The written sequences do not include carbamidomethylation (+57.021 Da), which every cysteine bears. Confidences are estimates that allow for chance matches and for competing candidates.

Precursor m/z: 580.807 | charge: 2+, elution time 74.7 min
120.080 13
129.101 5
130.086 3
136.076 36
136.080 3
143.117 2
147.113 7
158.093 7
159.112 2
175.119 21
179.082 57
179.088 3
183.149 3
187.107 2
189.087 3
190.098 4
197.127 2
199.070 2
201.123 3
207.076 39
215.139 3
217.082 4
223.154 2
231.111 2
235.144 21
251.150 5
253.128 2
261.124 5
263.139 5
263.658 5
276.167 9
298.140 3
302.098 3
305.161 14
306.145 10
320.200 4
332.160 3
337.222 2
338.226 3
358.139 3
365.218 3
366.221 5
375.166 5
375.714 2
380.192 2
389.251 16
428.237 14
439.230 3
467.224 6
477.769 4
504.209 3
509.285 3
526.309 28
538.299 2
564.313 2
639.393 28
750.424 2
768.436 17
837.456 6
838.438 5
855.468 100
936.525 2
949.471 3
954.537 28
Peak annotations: y1 = 175.119 | y2 = 276.167 | y3 = 389.251 | y4 = 526.309 | y4 2+ = 263.658 | y5 = 639.393 | y5 2+ = 320.200 | y6 = 768.436 | y7 = 855.468 | y7 2+ = 428.237 | y8 = 954.537 | y8 2+ = 477.769 | b1 = 207.076 | b2 = 306.145 | y1-NH3 = 158.093 | y4-NH3 = 509.285 | y6-H2O = 750.424 | y6-H2O 2+ = 375.714 | y7-H2O = 837.456 | y7-NH3 = 838.438 | y8-H2O = 936.525 | b3-H2O = 375.166 | b4-H2O = 504.209 | a1 = 179.082 | int(VS-CO) = 159.112 | int(VS) = 187.107 | int(SE-CO) = 189.087 | int(LT-H2O) = 197.127 | int(SE-H2O) = 199.070 | int(LT) = 215.139 | int(SE) = 217.082 | int(LH-CO) = 223.154 | int(LH) = 251.150 | int(ELH) = 380.192 | int(SELH) = 467.224 | immonium Y = 136.076
Match: [Carbamyl]-YVSELHLTR
Estimated confidence: secure, 99%
Other contenders: none close
Monoisotopic mass: 1159.5986 Da
Bonds covered: 8 of 8
Protein's organism: Homo sapiens
Measured neutral mass: 1159.599 Da
Stretches of unproven order: none

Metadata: Taxon: Homo sapiens. Protease used: trypsin. Fragmentation mode: HCD.